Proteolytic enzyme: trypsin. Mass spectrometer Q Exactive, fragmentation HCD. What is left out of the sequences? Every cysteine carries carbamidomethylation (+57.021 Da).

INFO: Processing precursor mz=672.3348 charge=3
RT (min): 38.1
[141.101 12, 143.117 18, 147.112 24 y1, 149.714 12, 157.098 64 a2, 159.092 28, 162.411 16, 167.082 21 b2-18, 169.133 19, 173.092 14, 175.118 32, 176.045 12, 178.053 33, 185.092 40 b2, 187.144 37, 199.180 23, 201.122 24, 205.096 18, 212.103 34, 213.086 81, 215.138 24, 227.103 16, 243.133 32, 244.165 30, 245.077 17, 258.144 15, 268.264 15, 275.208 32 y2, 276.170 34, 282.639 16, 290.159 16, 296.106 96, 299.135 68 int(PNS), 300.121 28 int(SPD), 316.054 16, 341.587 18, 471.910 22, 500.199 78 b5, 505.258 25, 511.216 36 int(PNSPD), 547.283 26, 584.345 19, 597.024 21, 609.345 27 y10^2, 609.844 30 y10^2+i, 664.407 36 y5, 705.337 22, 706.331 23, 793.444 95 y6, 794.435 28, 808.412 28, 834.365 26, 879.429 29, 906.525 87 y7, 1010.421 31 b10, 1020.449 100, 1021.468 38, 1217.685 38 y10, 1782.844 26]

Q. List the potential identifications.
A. SPEDAPNSPDVLEIEFKK (prob. 99%)

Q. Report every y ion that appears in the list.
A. y1, y2, y5, y6, y7 and y10.